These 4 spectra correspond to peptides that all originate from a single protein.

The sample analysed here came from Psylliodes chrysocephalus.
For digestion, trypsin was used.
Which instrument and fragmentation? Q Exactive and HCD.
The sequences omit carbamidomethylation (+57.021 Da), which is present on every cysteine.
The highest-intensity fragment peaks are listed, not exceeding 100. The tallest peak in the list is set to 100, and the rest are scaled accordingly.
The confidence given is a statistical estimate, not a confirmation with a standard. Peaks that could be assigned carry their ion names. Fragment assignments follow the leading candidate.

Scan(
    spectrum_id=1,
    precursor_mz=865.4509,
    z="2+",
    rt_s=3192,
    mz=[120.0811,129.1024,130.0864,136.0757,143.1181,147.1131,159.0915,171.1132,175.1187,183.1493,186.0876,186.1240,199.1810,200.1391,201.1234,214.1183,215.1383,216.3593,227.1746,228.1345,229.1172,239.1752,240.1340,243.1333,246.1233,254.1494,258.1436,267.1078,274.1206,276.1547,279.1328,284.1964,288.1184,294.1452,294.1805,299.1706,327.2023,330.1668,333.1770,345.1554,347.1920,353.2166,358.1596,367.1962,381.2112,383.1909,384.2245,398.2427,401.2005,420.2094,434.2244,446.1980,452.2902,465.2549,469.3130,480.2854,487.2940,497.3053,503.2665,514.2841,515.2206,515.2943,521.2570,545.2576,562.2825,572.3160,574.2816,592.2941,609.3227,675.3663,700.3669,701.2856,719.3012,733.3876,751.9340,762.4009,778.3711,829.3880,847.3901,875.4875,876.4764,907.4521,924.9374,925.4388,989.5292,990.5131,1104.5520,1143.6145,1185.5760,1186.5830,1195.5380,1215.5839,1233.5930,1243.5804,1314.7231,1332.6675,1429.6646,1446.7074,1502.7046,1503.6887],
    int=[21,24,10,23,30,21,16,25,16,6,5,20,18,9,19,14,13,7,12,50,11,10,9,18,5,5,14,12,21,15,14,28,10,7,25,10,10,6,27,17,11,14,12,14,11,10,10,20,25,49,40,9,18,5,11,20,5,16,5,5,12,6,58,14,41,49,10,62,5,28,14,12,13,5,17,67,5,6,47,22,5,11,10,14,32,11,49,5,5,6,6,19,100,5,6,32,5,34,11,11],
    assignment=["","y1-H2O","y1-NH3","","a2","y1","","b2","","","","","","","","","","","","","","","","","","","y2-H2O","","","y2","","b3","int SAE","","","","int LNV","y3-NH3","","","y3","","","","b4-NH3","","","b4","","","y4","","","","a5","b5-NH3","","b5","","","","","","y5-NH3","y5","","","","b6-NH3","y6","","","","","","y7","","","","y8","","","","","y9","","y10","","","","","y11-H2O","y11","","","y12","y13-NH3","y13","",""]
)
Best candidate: GLLNVEDNLSIQSAEK - very high, 99%

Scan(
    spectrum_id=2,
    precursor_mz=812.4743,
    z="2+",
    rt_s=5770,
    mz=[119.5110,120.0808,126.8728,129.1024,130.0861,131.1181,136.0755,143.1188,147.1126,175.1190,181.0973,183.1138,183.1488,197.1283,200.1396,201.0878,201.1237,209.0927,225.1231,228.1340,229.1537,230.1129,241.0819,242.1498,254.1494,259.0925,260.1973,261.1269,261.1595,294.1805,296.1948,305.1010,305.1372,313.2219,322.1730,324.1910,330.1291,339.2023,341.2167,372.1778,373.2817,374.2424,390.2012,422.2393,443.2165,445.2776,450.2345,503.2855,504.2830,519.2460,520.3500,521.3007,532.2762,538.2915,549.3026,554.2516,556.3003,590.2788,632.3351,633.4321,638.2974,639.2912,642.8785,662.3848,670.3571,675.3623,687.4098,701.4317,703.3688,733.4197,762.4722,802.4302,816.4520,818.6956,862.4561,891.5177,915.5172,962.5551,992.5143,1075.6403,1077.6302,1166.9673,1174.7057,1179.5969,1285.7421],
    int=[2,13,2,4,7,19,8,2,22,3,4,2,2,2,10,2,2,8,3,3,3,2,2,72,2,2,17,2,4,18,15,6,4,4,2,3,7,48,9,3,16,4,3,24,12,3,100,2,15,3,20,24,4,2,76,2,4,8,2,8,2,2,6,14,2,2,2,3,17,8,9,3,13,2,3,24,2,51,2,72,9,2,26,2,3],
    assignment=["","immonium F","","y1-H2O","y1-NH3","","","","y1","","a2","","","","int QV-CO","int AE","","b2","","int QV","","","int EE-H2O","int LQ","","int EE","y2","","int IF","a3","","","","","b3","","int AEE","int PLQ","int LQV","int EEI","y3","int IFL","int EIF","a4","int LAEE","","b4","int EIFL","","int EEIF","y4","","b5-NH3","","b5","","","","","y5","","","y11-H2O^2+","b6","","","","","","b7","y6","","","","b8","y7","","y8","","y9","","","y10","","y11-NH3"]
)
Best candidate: [-17.0265]-QPLQVLAEEIFLLK - very high, 99%

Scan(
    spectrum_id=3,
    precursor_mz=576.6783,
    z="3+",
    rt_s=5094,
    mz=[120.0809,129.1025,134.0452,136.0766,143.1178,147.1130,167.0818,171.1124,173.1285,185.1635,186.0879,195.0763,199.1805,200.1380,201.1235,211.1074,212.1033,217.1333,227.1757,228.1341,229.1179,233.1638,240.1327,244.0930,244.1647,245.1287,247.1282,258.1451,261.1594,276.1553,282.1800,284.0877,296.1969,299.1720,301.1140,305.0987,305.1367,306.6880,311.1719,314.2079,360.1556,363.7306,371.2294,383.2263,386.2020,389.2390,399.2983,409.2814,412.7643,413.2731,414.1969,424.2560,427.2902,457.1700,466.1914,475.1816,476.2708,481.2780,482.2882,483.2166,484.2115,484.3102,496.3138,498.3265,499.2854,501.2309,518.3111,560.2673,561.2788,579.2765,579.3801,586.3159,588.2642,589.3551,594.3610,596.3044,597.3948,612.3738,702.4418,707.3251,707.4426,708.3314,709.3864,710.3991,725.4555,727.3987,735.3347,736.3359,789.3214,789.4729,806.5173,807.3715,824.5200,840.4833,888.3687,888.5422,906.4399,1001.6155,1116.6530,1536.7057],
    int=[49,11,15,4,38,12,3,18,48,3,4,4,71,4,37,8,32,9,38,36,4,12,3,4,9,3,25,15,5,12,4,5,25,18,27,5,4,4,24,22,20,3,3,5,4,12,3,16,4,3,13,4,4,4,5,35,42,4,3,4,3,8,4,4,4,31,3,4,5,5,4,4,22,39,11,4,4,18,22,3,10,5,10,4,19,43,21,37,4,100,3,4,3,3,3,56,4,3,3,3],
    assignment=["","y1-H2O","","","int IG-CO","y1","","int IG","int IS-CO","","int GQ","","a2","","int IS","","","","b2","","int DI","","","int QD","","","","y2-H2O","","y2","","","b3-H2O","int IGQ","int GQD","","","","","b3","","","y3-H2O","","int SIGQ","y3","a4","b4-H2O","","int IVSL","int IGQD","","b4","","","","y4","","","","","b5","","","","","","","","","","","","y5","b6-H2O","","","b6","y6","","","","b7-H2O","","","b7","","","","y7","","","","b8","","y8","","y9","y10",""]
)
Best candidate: IISIGQDIVSLLSLEK - very high, 99%

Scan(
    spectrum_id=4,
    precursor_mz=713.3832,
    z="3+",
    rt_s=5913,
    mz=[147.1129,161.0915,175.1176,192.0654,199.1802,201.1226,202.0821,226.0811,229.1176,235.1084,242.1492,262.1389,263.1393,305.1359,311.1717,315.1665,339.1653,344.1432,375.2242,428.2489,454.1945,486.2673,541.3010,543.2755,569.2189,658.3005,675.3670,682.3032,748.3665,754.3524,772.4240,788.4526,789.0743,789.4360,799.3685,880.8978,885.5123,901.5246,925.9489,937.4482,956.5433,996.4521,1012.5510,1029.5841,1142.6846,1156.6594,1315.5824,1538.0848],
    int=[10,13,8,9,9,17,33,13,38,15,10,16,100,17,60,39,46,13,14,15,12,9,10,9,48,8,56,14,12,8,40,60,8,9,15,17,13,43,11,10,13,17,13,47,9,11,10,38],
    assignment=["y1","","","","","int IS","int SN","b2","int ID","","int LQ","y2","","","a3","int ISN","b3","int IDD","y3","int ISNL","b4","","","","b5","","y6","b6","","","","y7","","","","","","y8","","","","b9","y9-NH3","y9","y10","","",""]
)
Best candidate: [-17.0265]-QNIDDISNLLQILSNVIDK - very high, 99%

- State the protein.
  Myosin light chain kinase, smooth muscle (PSYICH_LOCUS3362, A0A9P0G9M1).